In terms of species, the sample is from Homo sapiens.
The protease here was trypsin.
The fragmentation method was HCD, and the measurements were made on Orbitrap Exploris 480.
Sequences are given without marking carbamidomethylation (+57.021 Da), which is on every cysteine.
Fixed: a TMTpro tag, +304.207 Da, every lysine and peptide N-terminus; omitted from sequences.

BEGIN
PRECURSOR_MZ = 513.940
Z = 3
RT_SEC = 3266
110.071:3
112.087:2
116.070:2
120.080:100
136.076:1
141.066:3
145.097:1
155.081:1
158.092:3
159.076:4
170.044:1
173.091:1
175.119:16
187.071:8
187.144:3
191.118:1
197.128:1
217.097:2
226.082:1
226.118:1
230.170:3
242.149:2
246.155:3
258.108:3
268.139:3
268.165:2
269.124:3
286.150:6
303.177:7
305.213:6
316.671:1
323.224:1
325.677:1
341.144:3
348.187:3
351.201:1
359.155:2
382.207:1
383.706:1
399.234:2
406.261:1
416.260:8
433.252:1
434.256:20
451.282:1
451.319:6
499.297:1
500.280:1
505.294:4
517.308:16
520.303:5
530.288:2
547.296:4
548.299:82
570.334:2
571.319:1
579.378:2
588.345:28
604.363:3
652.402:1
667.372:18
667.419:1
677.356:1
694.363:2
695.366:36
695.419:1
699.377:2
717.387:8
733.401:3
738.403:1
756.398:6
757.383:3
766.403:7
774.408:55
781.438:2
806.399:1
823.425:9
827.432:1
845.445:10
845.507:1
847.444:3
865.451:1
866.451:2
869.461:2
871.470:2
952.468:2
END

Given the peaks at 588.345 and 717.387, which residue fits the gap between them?
The match is glutamate (E): gap 129.042, residue mass 129.043.

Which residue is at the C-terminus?
It is arginine (R).

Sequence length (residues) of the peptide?
The peptide is 11 residues long.

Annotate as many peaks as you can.
175.12 = y1 +R, 303.18 = y2 +Q, 416.26 = y3 +L, 517.31 = y4 +T, 588.35 = y5 +A, 717.39 = y6 +E, 774.41 = y7 +G, 845.45 = y8 +A, 434.26 = b1 +E, 548.30 = b2 +N, 695.37 = b3 +F, 766.40 = b4 +A, 823.43 = b5 +G, 952.47 = b6 +E, 158.09 = y1-NH3, 286.15 = y2-NH3, 399.23 = y3-NH3, 499.30 = y4-H2O, 500.28 = y4-NH3, 570.33 = y5-H2O, 571.32 = y5-NH3, 699.38 = y6-H2O, 756.40 = y7-H2O, 757.38 = y7-NH3, 827.43 = y8-H2O, 530.29 = b2-H2O, 677.36 = b3-H2O, 806.40 = b5-NH3, 406.26 = a1, 520.30 = a2, 667.37 = a3, 145.10 = int. AT-CO, 155.08 = int. AT-H2O, 159.08 = int. GE-CO, 173.09 = int. AT, 187.07 = int. GE, 242.15 = int. LQ, 258.11 = int. AGE, 359.16 = int. GEAT, 112.09 = imm. R-NH3, 120.08 = imm. F, 305.21 = intact tag

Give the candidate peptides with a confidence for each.
ENFAGEATLQR
Assignment confidence: 0.99
Next best: n/a

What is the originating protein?
Apolipoprotein B-100 (APOB, P04114), residues 3548 to 3558.

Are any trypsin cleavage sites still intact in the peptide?
There are none.